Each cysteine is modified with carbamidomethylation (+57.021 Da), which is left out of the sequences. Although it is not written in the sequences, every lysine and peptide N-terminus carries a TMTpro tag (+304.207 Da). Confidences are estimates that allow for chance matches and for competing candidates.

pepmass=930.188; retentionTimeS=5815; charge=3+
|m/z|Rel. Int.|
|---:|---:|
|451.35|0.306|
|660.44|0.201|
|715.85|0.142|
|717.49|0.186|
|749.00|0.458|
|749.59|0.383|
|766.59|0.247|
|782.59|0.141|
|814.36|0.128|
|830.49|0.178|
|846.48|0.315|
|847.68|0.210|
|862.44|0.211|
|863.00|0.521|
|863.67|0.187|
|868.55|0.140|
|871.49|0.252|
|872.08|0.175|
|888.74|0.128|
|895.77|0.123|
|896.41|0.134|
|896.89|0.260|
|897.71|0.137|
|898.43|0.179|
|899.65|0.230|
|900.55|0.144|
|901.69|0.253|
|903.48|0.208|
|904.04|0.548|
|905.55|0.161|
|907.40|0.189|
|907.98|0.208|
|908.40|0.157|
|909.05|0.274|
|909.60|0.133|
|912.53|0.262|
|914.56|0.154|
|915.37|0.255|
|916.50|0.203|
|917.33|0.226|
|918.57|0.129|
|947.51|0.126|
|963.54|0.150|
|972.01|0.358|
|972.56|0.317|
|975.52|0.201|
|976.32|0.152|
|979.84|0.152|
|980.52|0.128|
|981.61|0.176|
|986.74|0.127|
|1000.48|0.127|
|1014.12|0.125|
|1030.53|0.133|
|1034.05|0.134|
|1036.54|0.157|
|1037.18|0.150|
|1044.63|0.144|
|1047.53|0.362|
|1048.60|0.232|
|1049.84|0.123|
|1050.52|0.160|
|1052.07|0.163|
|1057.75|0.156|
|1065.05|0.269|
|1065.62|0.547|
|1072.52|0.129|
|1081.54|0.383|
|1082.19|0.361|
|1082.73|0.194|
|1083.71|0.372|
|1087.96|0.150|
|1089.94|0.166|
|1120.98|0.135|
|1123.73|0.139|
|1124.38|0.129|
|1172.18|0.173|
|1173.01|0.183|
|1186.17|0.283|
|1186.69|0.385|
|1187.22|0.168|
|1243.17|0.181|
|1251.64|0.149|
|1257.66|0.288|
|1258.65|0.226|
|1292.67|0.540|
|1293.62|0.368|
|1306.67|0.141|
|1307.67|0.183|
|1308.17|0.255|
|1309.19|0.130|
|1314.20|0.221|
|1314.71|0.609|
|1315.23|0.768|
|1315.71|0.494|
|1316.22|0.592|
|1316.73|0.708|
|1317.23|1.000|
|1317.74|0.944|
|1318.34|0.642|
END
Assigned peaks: 660.44: b3+; 717.49: b4+; 766.59: b11++; 846.48: b5+; 847.68: b5+ isotope; 871.49: b13++; 907.40: y16++; 972.01: y17++; 975.52: b6+; 1036.54: y18++; 1047.53: y9+; 1048.60: y9+ isotope; 1050.52: b16++; 1065.05: y19++; 1186.17: y21++; 1257.66: y11+; 1258.65: y11+ isotope; 1307.67: b21++
Plausible peptides:
- LLEGEESRISLPLPNFSSLNLR (prob. 99%)
Mods: only the fixed ones
Calculated mass: 2787.5455 Da
Intensity explained: 17%
Bond coverage: 9 of 21
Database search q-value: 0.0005
From protein: Vimentin (VIM, P08670)
Protein's organism: Homo sapiens
Measured neutral mass: 2787.542 Da

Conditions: Taxon: Homo sapiens. The sample: material: cultured cells; mixed conditions: mesothelioma patient-derived cell lines 7T, 8T, 13T and healthy primary control cells. Protein cleavage by trypsin. For these measurements the instrument was Orbitrap Fusion Lumos and fragmentation was done by CID. Fragment masses are of low resolution, good to about 0.5 m/z.